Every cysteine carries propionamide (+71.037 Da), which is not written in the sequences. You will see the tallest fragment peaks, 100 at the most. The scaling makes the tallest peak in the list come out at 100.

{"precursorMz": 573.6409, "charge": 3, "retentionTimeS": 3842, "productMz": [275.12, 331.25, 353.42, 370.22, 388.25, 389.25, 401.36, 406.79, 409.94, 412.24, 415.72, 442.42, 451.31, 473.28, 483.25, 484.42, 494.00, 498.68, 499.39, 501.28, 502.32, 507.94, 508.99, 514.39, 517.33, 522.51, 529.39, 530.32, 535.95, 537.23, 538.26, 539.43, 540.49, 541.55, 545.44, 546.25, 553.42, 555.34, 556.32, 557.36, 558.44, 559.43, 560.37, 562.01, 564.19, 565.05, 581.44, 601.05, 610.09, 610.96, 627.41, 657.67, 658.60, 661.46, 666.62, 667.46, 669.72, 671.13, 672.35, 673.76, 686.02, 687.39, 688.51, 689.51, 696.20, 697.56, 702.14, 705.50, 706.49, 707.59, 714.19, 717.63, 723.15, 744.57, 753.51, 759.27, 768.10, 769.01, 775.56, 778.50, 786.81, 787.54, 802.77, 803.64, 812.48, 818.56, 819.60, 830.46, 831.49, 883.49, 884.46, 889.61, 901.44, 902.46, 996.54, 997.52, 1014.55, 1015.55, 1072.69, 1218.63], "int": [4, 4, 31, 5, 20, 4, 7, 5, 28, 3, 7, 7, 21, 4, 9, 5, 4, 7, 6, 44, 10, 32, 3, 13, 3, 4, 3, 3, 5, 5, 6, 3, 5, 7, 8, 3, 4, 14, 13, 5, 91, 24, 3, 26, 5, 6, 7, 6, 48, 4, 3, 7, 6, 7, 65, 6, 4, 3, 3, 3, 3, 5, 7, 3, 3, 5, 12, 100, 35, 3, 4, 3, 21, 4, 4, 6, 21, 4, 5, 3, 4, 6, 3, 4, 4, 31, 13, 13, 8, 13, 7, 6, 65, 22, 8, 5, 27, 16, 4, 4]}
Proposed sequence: GGSDAIGSNAAIFGILQK 99%
PTMs: none
Monoisotopic mass: 1717.8999 Da
Explained intensity: 66%
Measured neutral mass: 1717.901 Da
Ions assigned:
mz,ion
353.42,y6++
388.25,b5+ or y3+
409.94,y7++
451.31,b11++
483.25,b6-H2O+
501.28,b6+
502.32,b6+ isotope
507.94,b12++
558.44,y5+
559.43,y5+ isotope
610.09,y12++ or b14++
666.62,y13++ or b15++
702.14,y14++
705.50,y6+
706.49,y6+ isotope
723.15,b16++
818.56,y7+
819.60,y7+ isotope
830.46,b10+
883.49,b11-H2O+
889.61,y8+
901.44,b11+
902.46,b11+ isotope
996.54,b12-H2O+
1014.55,b12+
1015.55,b12+ isotope
1218.63,b14+

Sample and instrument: Recorded for this sample: run type: fraction series; organism: Methanosaeta and Candidatus Velamenicoccus archaeovorus (enrichment culture); material: cells; medium: methanogenic medium with limonene as carbon source; extract: 10 000 S pellet (10kS cells); fraction: gel slice 02. The peptides result from digestion with trypsin. The mass spectrometer used was LTQ Orbitrap Velos, with CID as the fragmentation method. Fragment m/z values are accurate only to about 0.5.